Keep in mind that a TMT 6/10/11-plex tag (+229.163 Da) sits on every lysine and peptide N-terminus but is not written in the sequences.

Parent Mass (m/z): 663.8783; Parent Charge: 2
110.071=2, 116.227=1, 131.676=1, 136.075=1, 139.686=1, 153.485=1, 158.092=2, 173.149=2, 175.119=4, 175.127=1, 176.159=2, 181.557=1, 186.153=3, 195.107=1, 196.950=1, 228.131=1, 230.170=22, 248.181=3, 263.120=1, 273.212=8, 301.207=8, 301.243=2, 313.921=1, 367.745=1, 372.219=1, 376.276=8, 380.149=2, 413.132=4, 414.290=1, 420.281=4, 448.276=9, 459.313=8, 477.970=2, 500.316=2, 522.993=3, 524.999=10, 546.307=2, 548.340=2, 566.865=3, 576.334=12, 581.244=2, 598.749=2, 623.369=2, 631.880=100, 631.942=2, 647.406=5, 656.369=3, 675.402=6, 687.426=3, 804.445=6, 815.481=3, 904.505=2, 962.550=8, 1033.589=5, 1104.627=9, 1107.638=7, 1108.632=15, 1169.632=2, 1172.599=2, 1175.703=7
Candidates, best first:
#1 AFQVEM(ox)K (98%)
PTMs: oxidation on M6
Calculated mass: 1325.7419 Da
Matched intensity: 63%
Species: Canis lupus
What each peak is:
  376.276 y1
  301.207 b1
  448.276 b2
  576.334 b3
  675.402 b4
  804.445 b5
  459.313 y2-64
  687.426 y4-64
  815.481 y5-64
  962.550 y6-64
  273.212 a1
  420.281 a2
  548.340 a3
  647.406 a4
  631.880 precursor-64^2+
  230.170 cleaved tag

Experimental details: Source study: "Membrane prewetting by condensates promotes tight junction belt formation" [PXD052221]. The analysed material came from Canis lupus familiaris. Sample details: strain: MDCK-II. The digest was prepared with trypsin. The data come from Orbitrap Fusion Lumos.